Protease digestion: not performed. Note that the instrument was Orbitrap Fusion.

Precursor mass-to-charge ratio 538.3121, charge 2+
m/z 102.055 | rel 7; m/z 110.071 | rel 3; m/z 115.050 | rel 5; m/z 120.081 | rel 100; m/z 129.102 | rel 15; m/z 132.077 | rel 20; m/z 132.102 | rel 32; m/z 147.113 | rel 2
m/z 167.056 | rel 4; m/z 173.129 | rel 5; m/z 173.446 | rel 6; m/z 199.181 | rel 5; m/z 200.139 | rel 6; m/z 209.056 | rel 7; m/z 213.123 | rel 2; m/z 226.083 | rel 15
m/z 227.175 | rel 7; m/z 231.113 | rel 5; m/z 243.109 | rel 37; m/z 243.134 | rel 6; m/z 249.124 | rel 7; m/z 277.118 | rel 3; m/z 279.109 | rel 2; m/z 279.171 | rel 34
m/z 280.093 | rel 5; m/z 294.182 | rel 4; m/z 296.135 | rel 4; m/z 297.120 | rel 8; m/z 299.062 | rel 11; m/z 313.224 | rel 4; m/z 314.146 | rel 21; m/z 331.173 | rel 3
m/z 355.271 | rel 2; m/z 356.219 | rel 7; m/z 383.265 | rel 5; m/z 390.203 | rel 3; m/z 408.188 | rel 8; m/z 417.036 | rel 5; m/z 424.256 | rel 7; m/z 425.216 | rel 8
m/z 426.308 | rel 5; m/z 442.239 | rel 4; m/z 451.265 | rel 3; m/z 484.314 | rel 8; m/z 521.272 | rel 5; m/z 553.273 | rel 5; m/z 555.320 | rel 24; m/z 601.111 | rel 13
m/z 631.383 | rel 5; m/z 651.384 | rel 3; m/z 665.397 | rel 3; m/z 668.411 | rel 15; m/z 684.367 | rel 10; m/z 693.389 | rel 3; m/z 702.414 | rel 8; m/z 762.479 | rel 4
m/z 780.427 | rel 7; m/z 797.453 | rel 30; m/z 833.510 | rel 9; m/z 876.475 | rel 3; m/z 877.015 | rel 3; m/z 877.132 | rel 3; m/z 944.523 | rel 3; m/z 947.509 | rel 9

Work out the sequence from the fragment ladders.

Given a precursor m/z of 538.3121 and a charge of 2+, the neutral mass equals 1074.610 Da.

y series read C-terminus first; origin at water plus a proton (19.018):
y1 132.102: +113.084 = L/I
y2 279.171: +147.069 = F
y? 762.479: +483.308 = an unassigned stretch
y? 833.510: +71.031 = A
Step from the final y ion to the whole peptide (MH+): 242.11 = possibly E + L/I, or N + Q (order not shown)

b ladder, starting at 1.007 for a proton, read from the N-terminus:
b2 243.109: +242.102 = possibly N + Q (order not shown)
b3 314.146: +71.037 = A
b4 442.239: +128.093 = K
b5 555.320: +113.081 = L/I
b6 668.411: +113.091 = L/I
b7 797.453: +129.042 = E
b8 944.523: +147.070 = F
Final b -> MH+ less water: 113.08 = L/I

Combined: (242.102 Da)AKLLEFL. These steps give only the mass of each gap. L is written for L/I.

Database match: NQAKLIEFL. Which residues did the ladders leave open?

NQ weighs 242.102, for the gap of 242.102.
Whole peptide: calculated 1074.607 Da, measured 1074.610.

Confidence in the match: 99%
Peak annotations:
102.055  immonium E
120.081  immonium F
132.102  y1
199.181  int(LI-CO)
200.139  int(AK)
226.083  b2-NH3
227.175  int(LI)
243.109  b2
243.134  int(IE)
249.124  int(EF-CO)
277.118  int(EF)
279.171  y2
296.135  b3-H2O
297.120  b3-NH3
313.224  int(AKL)
314.146  b3
355.271  int(KLI)
356.219  int(LIE)
390.203  y3-H2O
425.216  b4-NH3
426.308  int(AKLI)
442.239  b4
484.314  int(KLIE)
555.320  b5
651.384  b6-NH3
668.411  b6
762.479  y6
780.427  b7-NH3
797.453  b7
833.510  y7
944.523  b8